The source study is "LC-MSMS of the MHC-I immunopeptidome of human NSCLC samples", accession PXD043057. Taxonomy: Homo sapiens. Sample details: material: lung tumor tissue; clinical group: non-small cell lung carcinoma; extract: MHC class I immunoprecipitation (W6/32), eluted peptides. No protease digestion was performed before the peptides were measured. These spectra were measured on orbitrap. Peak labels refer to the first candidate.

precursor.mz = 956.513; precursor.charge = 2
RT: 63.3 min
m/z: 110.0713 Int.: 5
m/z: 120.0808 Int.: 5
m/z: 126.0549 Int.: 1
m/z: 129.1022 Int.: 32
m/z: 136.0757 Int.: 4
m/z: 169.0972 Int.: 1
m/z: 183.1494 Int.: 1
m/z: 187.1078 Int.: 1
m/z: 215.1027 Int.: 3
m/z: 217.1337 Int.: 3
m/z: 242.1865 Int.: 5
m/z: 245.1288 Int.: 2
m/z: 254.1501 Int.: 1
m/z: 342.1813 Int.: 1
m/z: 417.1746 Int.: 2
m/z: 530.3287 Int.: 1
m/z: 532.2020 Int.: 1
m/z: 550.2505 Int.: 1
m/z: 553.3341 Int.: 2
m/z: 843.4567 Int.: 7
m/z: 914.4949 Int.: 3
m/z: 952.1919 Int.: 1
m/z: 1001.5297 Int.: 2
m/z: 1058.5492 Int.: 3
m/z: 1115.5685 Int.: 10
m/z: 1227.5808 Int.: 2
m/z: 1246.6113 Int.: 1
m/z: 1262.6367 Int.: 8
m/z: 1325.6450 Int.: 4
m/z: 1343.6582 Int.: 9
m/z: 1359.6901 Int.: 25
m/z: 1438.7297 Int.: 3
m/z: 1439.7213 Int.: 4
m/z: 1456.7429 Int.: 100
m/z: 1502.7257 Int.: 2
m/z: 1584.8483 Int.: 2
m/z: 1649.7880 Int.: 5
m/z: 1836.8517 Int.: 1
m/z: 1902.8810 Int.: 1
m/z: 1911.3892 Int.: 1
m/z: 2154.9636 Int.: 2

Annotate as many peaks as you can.
- y4, 530.3287
- y7 +PSE, 843.4567
- y8 +A, 914.4949
- y9 +S, 1001.5297
- y10 +G, 1058.5492
- y11 +G, 1115.5685
- y12 +F, 1262.6367
- y13 +P, 1359.6901
- y14 +P, 1456.7429
- y15 +K, 1584.8483
- b2 +VD, 215.1027
- b5 +LKP, 553.3341
- y14-H2O, 1438.7297
- y14-NH3, 1439.7213
- a2, 187.1078
- int. AP, 169.0972
- int. PF-CO, 217.1337
- int. LK, 242.1865
- int. PF, 245.1288
- int. PPF, 342.1813
- Imm-F, 120.0808

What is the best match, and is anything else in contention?
VDLKPPFGGSAPSERLEL
Chance of being right: 0.99

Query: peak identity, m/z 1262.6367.
That's y12 at m/z 1262.6367, in other words the last 12 residues (FGGSAPSERLEL), charge 1+.